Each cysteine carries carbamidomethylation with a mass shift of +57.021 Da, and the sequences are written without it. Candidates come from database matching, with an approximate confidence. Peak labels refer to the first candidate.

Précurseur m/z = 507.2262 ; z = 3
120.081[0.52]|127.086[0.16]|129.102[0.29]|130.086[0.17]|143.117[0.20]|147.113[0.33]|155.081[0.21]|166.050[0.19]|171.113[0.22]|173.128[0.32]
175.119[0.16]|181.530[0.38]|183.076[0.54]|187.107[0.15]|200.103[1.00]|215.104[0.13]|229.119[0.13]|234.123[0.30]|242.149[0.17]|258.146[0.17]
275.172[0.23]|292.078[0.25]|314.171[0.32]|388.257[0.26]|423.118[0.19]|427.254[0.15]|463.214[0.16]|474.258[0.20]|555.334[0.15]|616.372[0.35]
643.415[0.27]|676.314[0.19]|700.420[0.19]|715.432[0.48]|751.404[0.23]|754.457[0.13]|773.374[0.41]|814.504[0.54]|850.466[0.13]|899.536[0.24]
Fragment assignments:
175.119	y1 +R
463.214	y3 +CQ
676.314	y5 +NV
773.374	y6 +P
292.078	b2 +CM
423.118	b3 +M
Potential peptides: {"CMMLNPPNVCQR": 0.90}
Calculated mass: 1518.6564 Da | Error: +0.3 ppm | Matched intensity: 13% | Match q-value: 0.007 | Species: Mus musculus

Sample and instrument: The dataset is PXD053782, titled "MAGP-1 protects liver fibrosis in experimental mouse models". Species sampled: Mus musculus. Sample details: material: liver extracellular matrix scaffold; genotype: wild type (Mfap2+/+ littermate); treatment: carbon tetrachloride (CCl4) injection; time: 8 weeks of CCl4; extract: decellularized insoluble matrix, in-solution digest. The proteins were cleaved with trypsin. The fragmentation method was HCD, and the measurements were made on LTQ Orbitrap Elite.